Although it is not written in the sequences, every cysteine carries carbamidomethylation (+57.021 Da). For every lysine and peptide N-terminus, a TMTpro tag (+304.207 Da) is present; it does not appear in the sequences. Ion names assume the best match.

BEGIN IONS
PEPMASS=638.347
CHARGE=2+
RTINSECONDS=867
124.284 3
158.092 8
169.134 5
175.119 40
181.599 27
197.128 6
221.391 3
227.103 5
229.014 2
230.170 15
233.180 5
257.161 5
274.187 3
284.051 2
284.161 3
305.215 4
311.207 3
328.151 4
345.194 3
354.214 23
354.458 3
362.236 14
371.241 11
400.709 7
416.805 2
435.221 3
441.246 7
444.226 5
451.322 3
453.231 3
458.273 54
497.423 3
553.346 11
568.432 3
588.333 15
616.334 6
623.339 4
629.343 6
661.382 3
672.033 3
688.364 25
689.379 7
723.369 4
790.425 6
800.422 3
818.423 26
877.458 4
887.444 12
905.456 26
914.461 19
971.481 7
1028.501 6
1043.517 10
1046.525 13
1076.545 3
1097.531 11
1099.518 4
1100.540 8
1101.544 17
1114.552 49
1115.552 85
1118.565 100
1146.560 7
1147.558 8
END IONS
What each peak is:
* 175.119 = y1
* 274.187 = y2
* 371.241 = y3
* 458.273 = y4
* 688.364 = y6
* 914.461 = y8
* 362.236 = b1
* 588.333 = b3
* 689.379 = b4
* 818.423 = b5
* 905.456 = b6
* 158.092 = y1-NH3
* 257.161 = y2-NH3
* 354.214 = y3-NH3
* 441.246 = y4-NH3
* 887.444 = b6-H2O
* 661.382 = a4
* 790.425 = a5
* 877.458 = a6
* 629.343 = parent-H2O 2+
* 169.134 = int. PV-CO
* 197.128 = int. PV
* 227.103 = int. PE
* 284.161 = int. SPV
* 328.151 = int. PET
* 305.215 = intact tag
Top candidate: GPETESPVR
Posterior probability: 0.99
Mods: only the fixed ones; Chemical formula: C48[13C]7H91N13[15N]2O19; Matched intensity: 43%; Bond coverage: 7 of 8; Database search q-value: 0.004; Protein: Peptidyl-prolyl cis-trans isomerase FKBP11 (Fkbp11, Q9D1M7); Protein positions: 28-36; Organism: Mus musculus; Neutral mass: 1274.679 Da; Order not shown by the fragments: P2-E3

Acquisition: The sample was obtained from Mus musculus. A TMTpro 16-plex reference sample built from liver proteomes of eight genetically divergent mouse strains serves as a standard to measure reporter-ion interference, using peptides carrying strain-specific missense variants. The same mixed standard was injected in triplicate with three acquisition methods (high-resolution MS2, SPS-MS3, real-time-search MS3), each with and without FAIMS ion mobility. Recorded for this sample: material: liver; mixed channels: liver from 8 mouse strains (129S1/SvImJ, A/J, C57BL/6J, CAST/EiJ, NOD/ShiLtJ, NZO/HlLtJ, PWK/PhJ, WSB/EiJ). Enzyme used for proteolysis: trypsin. Measured on Orbitrap Eclipse (HCD).